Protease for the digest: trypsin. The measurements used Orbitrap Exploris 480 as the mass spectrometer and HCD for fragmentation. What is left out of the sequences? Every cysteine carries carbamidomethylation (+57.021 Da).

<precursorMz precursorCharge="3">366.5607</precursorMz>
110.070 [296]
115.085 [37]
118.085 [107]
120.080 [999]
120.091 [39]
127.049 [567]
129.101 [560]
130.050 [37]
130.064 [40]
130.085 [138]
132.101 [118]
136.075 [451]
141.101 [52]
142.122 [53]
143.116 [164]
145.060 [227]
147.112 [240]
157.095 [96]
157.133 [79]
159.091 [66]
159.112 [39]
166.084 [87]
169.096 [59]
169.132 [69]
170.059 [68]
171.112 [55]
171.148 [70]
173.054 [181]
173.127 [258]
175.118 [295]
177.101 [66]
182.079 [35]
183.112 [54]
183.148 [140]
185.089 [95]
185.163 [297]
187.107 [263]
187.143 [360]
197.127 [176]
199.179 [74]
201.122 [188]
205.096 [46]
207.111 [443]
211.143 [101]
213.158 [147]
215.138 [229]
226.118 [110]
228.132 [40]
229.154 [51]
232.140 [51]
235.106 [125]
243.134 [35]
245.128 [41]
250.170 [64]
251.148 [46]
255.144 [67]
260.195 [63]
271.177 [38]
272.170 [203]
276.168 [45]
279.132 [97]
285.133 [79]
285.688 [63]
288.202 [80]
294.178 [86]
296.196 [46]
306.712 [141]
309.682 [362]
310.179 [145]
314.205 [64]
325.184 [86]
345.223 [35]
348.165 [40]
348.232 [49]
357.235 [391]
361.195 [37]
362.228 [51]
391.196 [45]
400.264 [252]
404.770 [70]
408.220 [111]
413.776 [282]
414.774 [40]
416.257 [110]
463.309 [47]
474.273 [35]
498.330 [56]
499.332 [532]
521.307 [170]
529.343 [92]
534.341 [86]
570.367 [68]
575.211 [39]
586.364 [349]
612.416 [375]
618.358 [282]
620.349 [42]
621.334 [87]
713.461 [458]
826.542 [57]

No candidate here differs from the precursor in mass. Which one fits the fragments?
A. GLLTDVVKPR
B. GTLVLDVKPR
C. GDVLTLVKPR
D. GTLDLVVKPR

The answer is GDVLTLVKPR, option C. Matched b and y fragment ions: 6 for A, 5 for B, 13 for C and 5 for D.

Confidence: firm, 99%
Peak assignments: 175.118 y1; 272.170 y2; 400.264 y3; 499.332 y4; 250.170 y4²⁺; 612.416 y5; 306.712 y5²⁺; 713.461 y6; 357.235 y6²⁺; 826.542 y7; 413.776 y7²⁺; 463.309 y8²⁺; 173.054 b2; 255.144 y2-NH3; 348.232 y6-H2O²⁺; 404.770 y7-H2O²⁺; 145.060 a2; 296.196 internal-VLT-H2O; 314.205 internal-VLT